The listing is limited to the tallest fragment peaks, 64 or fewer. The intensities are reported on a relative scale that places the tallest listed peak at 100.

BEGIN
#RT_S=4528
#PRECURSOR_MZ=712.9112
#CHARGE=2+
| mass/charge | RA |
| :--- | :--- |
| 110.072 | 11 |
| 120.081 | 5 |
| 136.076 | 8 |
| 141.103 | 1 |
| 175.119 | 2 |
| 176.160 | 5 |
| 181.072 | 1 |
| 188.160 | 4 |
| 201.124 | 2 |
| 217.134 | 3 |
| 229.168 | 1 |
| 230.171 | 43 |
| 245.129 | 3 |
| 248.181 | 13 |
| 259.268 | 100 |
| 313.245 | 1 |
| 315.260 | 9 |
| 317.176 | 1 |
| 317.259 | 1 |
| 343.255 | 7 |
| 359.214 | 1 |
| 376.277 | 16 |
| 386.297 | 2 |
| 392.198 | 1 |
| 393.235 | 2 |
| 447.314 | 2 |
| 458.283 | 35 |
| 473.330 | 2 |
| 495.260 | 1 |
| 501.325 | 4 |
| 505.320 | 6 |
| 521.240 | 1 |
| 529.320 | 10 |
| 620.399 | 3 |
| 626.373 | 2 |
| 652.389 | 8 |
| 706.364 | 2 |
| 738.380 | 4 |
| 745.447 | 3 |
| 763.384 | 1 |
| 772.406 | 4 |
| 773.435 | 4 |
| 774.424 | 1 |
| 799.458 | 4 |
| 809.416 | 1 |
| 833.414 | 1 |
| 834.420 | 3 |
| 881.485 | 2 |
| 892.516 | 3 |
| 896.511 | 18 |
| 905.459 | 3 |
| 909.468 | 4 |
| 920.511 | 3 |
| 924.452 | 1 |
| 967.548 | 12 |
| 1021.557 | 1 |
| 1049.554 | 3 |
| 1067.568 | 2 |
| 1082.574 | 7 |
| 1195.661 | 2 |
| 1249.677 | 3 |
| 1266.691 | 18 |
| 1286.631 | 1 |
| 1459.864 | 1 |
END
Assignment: (tmt)-IDAPFFEK(tmt)
Chance of being right: 0.99
Alternative assignments: none close
Chemical formula: C63[13C]8H107N11[15N]2O17
Error: -2.7 ppm
Share of listed intensity explained: 48%
Cleavages seen: 7 of 7
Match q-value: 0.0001
Species: Bacillus subtilis
Neutral mass: 1423.808 Da
Ions assigned: 230.171 = intact tag | 458.283 = b2 | 896.511 = y5 | 376.277 = y1 | 967.548 = y6 | 529.320 = b3 | 315.260 = a1 | 652.389 = y3 | 1082.574 = y7 | 343.255 = b1 | 505.320 = y2 | 120.081 = F immonium | 773.435 = b5 | 799.458 = y4 | 501.325 = a3 | 920.511 = b6 | 745.447 = a5 | 1049.554 = b7 | 892.516 = a6 | 626.373 = b4 | 392.198 = int(PFF) | 1021.557 = a7 | 521.240 = int(PFFE)

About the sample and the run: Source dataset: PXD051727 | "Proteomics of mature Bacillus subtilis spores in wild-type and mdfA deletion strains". The sample was sourced from Bacillus subtilis PY79. Conditions of this sample: strain: PY79; material: mature spores; extract: high pH reversed-phase peptide fraction; fraction: 5. The proteins underwent trypsin digestion. Spectra were acquired on Orbitrap Fusion.